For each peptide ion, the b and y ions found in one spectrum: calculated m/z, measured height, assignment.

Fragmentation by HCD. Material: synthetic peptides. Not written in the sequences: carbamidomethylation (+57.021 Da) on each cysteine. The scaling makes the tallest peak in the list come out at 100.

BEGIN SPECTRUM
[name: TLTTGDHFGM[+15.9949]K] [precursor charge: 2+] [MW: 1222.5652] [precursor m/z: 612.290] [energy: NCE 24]
MZ,relative abundance,assignment
505.224,100,y9²⁺
1009.441,72,y9
215.139,43,b2
908.393,30,y8
807.345,20,y7
316.187,14,b3
561.766,13,y10²⁺
454.700,8,y8²⁺
635.297,8,y5
351.170,7,y3
498.238,7,y4
726.342,5,b7
1077.467,5,b10
147.113,4,y1
750.324,4,y6
873.410,4,b8
589.283,3,b6
294.148,2,y2
404.176,2,y7²⁺
417.234,2,b4
930.432,2,b9
END SPECTRUM

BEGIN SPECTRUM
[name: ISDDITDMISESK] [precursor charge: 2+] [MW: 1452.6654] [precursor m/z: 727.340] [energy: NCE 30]
MZ,relative abundance,assignment
910.419,100,y8
1340.589,52,y12
431.177,41,b4
450.219,41,y4
1253.557,39,y11
201.123,33,b2
809.371,25,y7
1138.530,20,y10
694.344,19,y6
1023.503,19,y9
234.145,16,y2
563.304,16,y5
316.150,8,b3
891.376,6,b8
147.113,5,y1
363.187,5,y3
544.261,3,b5
627.282,1,y11²⁺
END SPECTRUM

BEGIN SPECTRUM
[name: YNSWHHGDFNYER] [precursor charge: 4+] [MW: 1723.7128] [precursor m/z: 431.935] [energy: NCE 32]
MZ,relative abundance,assignment
304.162,100,y2
175.119,81,y1
467.225,69,y3
499.199,36,b8²⁺
278.114,24,b2
572.733,9,b9²⁺
234.116,8,y3²⁺
581.268,8,y4
629.755,6,b10²⁺
365.146,5,b3
997.391,5,b8
333.135,4,b8³⁺
420.172,4,b10³⁺
519.225,3,y8²⁺
551.225,3,b4
413.175,2,b6²⁺
688.284,2,b5
728.336,2,y5
825.343,2,b6
900.385,2,y7
END SPECTRUM